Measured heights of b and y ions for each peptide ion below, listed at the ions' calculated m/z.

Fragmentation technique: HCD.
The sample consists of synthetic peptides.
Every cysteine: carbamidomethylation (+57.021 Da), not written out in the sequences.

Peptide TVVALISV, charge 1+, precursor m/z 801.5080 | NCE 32
201.123 = 1 (b2); 205.118 = 3 (y2); 371.229 = 25 (b4); 484.313 = 100 (b5); 597.397 = 45 (b6)
684.429 = 8 (b7)

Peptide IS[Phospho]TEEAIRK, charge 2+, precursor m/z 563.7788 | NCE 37
147.113 = 10 (y1); 303.214 = 28 (y2); 373.214 = 10 (y6^2); 416.298 = 23 (y3); 423.738 = 5 (y7^2)
487.335 = 68 (y4); 616.378 = 100 (y5); 745.420 = 57 (y6); 846.468 = 27 (y7)

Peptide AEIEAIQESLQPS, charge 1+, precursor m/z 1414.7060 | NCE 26
314.171 = 19 (b3); 331.161 = 9 (y3); 443.214 = 21 (b4); 514.251 = 100 (b5); 627.335 = 89 (b6)
755.393 = 41 (b7); 788.378 = 10 (y7); 884.436 = 70 (b8); 971.468 = 40 (b9); 1084.552 = 24 (b10)
1212.611 = 14 (b11)

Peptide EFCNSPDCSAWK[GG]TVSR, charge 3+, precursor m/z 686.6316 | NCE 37
175.119 = 44 (y1); 262.151 = 32 (y2); 277.118 = 9 (b2); 361.219 = 30 (y3); 437.149 = 7 (b3)
445.746 = 6 (y6^2); 462.267 = 97 (y4); 704.405 = 100 (y5); 710.836 = 26 (y11^2); 754.352 = 6 (y12^2)
890.484 = 90 (y6); 961.521 = 58 (y7); 1048.553 = 50 (y8); 1208.584 = 44 (y9); 1323.611 = 36 (y10)
1420.664 = 23 (y11)

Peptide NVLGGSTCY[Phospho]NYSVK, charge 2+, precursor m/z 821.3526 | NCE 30
147.113 = 12 (y1); 214.119 = 81 (b2); 327.203 = 27 (b3); 333.213 = 10 (y3); 496.277 = 5 (y4)
557.717 = 9 (y8^2); 610.320 = 10 (y5); 658.255 = 4 (y11^2); 714.797 = 18 (y12^2); 853.349 = 14 (y6)
1013.380 = 22 (y7); 1114.427 = 27 (y8); 1201.459 = 17 (y9); 1258.481 = 35 (y10); 1315.502 = 100 (y11)
1428.587 = 36 (y12)